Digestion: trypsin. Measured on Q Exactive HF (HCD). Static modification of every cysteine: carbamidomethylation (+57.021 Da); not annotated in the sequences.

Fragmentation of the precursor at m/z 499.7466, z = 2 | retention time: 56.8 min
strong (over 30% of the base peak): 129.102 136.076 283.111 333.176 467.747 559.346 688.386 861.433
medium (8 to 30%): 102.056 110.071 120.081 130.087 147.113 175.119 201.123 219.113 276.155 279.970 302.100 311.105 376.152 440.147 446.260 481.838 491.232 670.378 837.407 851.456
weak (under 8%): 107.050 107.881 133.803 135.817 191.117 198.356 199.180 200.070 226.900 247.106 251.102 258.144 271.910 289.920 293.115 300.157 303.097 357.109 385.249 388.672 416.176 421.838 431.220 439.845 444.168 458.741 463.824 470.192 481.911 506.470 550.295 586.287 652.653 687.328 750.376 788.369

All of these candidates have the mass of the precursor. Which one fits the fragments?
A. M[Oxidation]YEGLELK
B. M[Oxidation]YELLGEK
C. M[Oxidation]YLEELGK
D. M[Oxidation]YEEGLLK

B fits best. b and y ions matched: 6 for A, 9 for B, 5 for C and 6 for D.

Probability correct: 99%
Explained peaks:
parent-CH4SO++: 467.747
a2: 283.111
y6: 688.386
y3: 333.176
immonium Y: 136.076
y5: 559.346
y1-H2O: 129.102
y1: 147.113
y4: 446.260
y1-NH3: 130.087
parent-NH3++: 491.232
b3: 440.147
y7: 851.456
b2: 311.105
b3-CH4SO: 376.152
y2: 276.155
immonium E: 102.056
y6-H2O: 670.378
y2-H2O: 258.144
b2-CH4SO: 247.106
LGE internal: 300.157
YE internal: 293.115